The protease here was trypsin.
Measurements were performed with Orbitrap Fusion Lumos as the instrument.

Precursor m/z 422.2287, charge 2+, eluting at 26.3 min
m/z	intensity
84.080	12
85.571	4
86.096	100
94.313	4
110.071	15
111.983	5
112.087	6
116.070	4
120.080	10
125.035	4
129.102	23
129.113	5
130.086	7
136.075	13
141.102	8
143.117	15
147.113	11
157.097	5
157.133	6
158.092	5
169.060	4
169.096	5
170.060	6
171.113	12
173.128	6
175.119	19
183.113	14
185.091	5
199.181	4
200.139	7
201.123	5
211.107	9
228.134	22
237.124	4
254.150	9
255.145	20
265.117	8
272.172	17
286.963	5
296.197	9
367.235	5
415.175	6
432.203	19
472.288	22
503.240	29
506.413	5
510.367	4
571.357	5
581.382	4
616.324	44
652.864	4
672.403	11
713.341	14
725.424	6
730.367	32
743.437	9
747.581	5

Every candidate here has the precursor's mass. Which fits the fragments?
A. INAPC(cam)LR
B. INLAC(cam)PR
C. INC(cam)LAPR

B

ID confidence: near certain
Marked peaks: L/I immonium (86.096), R-NH3 immonium (112.087), R immonium (129.113), y(1)-NH3 (158.092), y(1) (175.119), a(2) (200.139), b(2)-NH3 (211.107), b(2) (228.134), y(2)-NH3 (255.145), y(2) (272.172), y(3)-NH3 (415.175), y(3) (432.203), y(4) (503.240), y(5) (616.324), y(6)-NH3 (713.341), y(6) (730.367)
Probably mixed in: VATVSLPR (2+), giving b(2) (171.113), y(4) (472.288), y(5) (571.357), y(6) (672.403), y(7) (743.437)